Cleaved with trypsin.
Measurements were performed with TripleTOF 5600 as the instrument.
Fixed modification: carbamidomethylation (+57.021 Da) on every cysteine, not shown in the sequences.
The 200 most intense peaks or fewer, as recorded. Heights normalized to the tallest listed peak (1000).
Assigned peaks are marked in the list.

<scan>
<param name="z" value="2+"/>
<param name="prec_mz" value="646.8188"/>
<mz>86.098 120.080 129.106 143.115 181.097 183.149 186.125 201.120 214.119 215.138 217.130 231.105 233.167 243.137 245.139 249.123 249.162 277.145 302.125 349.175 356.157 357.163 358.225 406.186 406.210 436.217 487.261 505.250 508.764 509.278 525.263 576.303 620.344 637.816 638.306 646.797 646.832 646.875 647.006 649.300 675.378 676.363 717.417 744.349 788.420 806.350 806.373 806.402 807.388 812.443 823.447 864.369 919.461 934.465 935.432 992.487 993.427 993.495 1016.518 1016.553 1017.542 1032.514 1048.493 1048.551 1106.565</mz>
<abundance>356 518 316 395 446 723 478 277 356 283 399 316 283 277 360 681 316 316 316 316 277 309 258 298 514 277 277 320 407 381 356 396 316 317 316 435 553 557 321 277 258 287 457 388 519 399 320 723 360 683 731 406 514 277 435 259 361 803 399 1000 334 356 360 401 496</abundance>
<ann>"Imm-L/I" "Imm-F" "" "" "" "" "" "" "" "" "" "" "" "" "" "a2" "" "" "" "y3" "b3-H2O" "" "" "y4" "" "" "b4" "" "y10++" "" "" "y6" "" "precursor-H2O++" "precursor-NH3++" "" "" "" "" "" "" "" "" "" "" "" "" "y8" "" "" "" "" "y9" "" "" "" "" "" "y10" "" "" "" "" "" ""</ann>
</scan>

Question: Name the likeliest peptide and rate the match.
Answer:
  EFPITEAVGSDK	0.99

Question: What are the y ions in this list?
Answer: y3, y4, y6, y8, y9 and y10.

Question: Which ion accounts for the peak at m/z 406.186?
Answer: mz=406.186; ion=y4; description=the last 4 residues (GSDK), charge 1+